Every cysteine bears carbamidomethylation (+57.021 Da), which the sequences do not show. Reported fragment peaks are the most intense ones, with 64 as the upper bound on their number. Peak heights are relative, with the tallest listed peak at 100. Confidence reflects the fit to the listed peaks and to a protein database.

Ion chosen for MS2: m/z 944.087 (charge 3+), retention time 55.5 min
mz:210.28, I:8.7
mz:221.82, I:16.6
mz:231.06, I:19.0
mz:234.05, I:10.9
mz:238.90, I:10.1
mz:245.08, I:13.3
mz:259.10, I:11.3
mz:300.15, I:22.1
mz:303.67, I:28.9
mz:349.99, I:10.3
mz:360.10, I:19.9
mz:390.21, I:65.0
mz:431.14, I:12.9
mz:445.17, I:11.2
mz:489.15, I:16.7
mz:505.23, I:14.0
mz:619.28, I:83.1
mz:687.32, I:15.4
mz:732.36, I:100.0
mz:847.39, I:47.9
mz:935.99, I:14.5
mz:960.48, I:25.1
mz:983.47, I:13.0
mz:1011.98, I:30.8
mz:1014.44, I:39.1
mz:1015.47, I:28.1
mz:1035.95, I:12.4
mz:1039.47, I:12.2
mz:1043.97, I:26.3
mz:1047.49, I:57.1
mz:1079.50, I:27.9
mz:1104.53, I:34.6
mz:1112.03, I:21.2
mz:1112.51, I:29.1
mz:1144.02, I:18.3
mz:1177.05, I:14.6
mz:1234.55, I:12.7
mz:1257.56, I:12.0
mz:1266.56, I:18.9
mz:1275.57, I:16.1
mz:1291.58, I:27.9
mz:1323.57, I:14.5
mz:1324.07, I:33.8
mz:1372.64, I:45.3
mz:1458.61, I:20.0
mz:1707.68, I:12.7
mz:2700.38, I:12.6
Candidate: ALDDEEAGGRPAM(ox)EPGNGSLDLGGDSAGR - 98%
Theoretical neutral mass: 2829.2471 Da; Bonds covered: 17 of 28; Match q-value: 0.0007; Species: Homo sapiens; Measured neutral mass: 2829.239 Da; Specificity: one end was not made by the enzyme; Residues whose order the peaks leave open: A1-L2, D4-E5, G9-R10, P11-E14, G16-N17, S26-R29
Identified fragments:
DD internal: 231.06
DE internal: 245.08
b3: 300.15
DDE internal: 360.10
y4: 390.21
DDEE internal: 489.15
y5: 505.23
y7: 619.28
y8: 732.36
y9: 847.39
y10: 960.48
y21-CH4SO 2+: 983.47
y22-CH4SO 2+: 1011.98
b10: 1014.44
y21 2+: 1015.47
y22 2+: 1043.97
y11: 1047.49
y23 2+: 1079.50
y12: 1104.53
y24 2+: 1144.02
y14-H2O: 1257.56
y14: 1275.57
y27 2+: 1323.57
y27 2+ iso1: 1324.07
y15: 1372.64
b14: 1458.61

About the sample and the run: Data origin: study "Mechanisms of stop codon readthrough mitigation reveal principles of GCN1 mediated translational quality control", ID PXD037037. The study's record names Caenorhabditis elegans and Homo sapiens. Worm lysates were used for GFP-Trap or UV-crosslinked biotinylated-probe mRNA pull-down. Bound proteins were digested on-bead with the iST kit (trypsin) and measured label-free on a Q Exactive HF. The digestion used trypsin. The instrument was Q Exactive HF, and the fragmentation method was HCD.